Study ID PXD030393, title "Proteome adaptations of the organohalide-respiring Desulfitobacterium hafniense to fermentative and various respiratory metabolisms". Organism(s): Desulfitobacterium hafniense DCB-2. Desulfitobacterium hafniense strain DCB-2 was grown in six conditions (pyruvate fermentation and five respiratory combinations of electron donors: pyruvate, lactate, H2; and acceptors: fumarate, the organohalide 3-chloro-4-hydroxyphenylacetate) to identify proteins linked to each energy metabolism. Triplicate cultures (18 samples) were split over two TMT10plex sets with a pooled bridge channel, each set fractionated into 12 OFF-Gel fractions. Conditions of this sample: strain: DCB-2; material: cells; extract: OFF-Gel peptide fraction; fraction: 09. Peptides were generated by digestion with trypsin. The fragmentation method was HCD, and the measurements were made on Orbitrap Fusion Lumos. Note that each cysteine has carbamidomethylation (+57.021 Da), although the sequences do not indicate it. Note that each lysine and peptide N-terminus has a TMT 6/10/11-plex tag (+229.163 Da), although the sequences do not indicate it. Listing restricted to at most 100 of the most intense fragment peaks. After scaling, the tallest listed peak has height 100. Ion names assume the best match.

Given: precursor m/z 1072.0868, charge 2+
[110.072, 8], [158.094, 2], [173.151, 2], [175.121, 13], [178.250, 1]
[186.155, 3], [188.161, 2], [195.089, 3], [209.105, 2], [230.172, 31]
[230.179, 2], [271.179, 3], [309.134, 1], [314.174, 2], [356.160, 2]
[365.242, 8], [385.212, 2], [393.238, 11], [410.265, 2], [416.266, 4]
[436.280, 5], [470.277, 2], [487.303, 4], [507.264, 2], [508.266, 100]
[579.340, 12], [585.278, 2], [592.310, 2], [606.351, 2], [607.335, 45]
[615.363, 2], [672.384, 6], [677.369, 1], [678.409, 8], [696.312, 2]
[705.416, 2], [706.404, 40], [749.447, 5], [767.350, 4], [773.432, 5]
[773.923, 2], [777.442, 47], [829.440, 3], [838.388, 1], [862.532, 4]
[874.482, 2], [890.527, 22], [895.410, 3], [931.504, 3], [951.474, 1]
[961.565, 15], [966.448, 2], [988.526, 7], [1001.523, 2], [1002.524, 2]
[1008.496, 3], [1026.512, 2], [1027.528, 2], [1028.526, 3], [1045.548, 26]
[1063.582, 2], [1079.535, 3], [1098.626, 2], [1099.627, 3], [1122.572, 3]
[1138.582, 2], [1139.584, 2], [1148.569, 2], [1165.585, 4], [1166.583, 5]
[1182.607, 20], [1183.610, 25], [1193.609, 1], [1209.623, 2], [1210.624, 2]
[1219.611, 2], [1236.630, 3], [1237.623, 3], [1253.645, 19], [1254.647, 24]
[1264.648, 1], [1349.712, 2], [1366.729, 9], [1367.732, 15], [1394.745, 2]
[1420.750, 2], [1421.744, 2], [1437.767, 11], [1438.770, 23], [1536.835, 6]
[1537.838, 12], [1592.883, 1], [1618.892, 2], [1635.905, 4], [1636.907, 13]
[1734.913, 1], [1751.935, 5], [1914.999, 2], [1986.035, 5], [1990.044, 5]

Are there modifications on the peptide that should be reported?
No, there is none to report.

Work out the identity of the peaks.
175.121: y1 +R, 416.266: y4 +GAL, 487.303: y5 +A, 615.363: y6 +Q, 672.384: y7 +G, 773.432: y8 +T, 874.482: y9 +T, 931.504: y10 +G, 988.526: y11 +G, 1045.548: y12 +G, 1182.607: y13 +H, 1253.645: y14 +A, 1366.729: y15 +L, 1437.767: y16 +A, 1536.835: y17 +V, 1635.905: y18 +V, 393.238: b1 +Y, 508.266: b2 +D, 607.335: b3 +V, 706.404: b4 +V, 777.442: b5 +A, 890.527: b6 +L, 961.565: b7 +A, 1098.626: b8 +H, 158.094: y1-NH3, 271.179: y2-NH3, 470.277: y5-NH3, 1027.528: y12-H2O, 1028.526: y12-NH3, 1165.585: y13-NH3, 1236.630: y14-NH3, 1349.712: y15-NH3, 1420.750: y16-NH3, 1618.892: y18-NH3, 365.242: a1, 579.340: a3, 678.409: a4, 749.447: a5, 862.532: a6, 1063.582: prec-NH3^2, 195.089: int(HG), 209.105: int(AH), 309.134: int(HGGG), 314.174: int(DVV), 385.212: int(DVVA), 110.072: H immonium, 230.172: whole tag, 1166.583: y13-NH3 13C, 1183.610: y13 13C, 1237.623: y14-NH3 13C, 1254.647: y14 13C, 1421.744: y16-NH3 13C

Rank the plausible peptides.
1. YDVVALAHGGGTTGQAGALR (99%)

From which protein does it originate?
Small ribosomal subunit protein uS9 (rpsI, B8FW05), residues 62 to 81.

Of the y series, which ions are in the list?
y1, y4, y5, y6, y7, y8, y9, y10, y11, y12, y13, y14, y15, y16, y17 and y18.